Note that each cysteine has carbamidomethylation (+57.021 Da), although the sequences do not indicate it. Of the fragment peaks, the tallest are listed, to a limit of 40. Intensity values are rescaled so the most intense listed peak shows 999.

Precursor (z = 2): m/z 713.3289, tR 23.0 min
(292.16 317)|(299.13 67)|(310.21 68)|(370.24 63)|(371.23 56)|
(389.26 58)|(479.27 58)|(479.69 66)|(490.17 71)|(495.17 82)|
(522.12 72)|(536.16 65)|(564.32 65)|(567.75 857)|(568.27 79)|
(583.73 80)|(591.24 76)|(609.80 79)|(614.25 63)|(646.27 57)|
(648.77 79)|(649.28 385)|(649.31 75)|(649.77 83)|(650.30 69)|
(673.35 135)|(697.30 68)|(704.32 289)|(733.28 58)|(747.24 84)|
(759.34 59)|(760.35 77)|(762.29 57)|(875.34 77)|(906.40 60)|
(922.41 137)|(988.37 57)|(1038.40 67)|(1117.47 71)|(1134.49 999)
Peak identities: y5 at 759.34, y6 at 922.41, y8 at 1134.49, y8 2+ at 567.75, y9 2+ at 649.28, b2 at 292.16, b7 at 1038.40, b8 2+ at 583.73, y3-NH3 at 371.23, y8-NH3 at 1117.47, b5-H2O at 649.31, parent-H2O 2+ at 704.32, int DYY(+79.97) at 522.12, int PDYY(+79.97)Q at 747.24
Likeliest peptide: KYPDYY(+79.97)QQIK
Reliability: leaning
Close rivals: KYPDY(+79.97)YQQIK - doubtful
Protein match: Protein polybromo-1 (PBRM1, Q86U86)
Position in protein: 416-425
Taxon: Homo sapiens

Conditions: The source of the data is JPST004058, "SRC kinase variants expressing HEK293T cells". The sample material stems from Homo sapiens. Conditions of this sample: strain: HEK293T; material: cell lysate; extract: TiO2 phosphopeptide enrichment. Digestion: trypsin.